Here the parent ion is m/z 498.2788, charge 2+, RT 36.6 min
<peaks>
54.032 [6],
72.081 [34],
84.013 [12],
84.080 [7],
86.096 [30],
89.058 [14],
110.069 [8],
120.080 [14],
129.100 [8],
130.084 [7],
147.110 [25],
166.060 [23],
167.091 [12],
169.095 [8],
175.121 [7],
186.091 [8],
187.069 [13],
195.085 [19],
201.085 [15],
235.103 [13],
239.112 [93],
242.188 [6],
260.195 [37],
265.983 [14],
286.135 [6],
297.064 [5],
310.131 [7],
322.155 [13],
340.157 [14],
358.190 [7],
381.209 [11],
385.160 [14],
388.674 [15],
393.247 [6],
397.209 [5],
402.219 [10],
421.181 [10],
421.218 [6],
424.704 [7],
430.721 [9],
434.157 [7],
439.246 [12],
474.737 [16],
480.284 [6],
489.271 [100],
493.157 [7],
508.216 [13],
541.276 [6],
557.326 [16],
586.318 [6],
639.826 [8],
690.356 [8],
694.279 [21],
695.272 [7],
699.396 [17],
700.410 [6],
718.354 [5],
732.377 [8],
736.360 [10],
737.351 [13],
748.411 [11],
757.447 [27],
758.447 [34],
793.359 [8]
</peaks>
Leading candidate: THTVPAELK
How sure: very high, 98%
Modifications: none
Precursor mass error: -1.7 ppm
Explained intensity: 50%
Cleavages seen: 5 of 8
Protein: Large ribosomal subunit protein uL3 (rplC, I3R7Q9)
Cleavage: one end was not made by the enzyme
Order not shown by the fragments: T1-H2, P5-E7
Ion assignments:
- 72.081: Imm-V
- 84.080: Imm-K-NH3
- 86.096: Imm-L/I
- 110.069: Imm-H
- 129.100: y1-H2O
- 130.084: y1-NH3
- 147.110: y1
- 169.095: int. PA
- 201.085: int. AE
- 239.112: b2
- 260.195: y2
- 322.155: b3-H2O
- 340.157: b3
- 421.218: b4-H2O
- 439.246: y8-NH3^2
- 489.271: p-H2O^2
- 557.326: y5
- 718.354: b7-H2O
- 736.360: b7
- 757.447: y7

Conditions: This sample is of Haloferax mediterranei ATCC 33500 origin. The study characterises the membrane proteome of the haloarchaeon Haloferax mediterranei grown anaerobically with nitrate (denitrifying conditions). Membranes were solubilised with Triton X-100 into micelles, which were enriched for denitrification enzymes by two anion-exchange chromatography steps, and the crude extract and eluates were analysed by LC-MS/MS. Recorded for this sample: strain: R-4 (ATCC 33500); material: membrane fraction (detergent micelles); genotype: wild type; treatment: anaerobic with 50 mM nitrate (denitrifying); time: 6 days anaerobic incubation; medium: 20% salt water with 0.5% yeast extract; extract: Triton X-100 solubilised membrane proteins; method: reversed-phase peptide LC, positive ESI QTOF, Auto MS/MS. The peptides come from proteins digested with trypsin. Peptide fragmentation: CID.